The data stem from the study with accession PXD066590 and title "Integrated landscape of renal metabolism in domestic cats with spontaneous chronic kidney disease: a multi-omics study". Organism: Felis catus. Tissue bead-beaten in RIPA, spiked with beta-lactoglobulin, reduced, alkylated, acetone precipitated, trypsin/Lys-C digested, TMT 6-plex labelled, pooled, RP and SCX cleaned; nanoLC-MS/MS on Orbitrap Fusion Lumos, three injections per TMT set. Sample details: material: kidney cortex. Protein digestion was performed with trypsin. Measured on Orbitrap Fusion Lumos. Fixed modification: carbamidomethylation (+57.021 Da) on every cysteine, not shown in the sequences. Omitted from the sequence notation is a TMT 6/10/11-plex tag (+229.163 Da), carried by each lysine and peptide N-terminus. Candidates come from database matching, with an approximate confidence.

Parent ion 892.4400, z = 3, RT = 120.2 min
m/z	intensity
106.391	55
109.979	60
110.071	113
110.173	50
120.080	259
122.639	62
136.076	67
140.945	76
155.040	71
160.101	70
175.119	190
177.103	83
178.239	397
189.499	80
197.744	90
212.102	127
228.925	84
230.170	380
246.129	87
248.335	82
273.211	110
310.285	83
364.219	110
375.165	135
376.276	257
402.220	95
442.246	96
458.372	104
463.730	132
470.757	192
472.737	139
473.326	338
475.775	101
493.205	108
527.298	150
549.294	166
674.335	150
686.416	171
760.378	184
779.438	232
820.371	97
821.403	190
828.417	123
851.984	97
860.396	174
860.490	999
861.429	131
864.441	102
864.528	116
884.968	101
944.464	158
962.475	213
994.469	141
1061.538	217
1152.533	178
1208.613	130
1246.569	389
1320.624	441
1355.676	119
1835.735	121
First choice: WTQDTTVFFPAGTEAAAHGAPDR
P(correct): 0.90
Close rivals: none close
Mass error: +0.1 ppm | Share of listed intensity explained: 29% | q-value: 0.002 | Order not shown by the fragments: W1-D4, P10-A11, G12-T13, E14-D22
Annotation: 110.071 H immonium, 120.080 F immonium, 175.119 y1, 230.170 intact tag, 760.378 b4, 861.429 b5, 944.464 b6-H2O, 962.475 b6, 994.469 y10, 1061.538 b7, 1152.533 y12, 1208.613 b8, 1320.624 y14, 1355.676 b9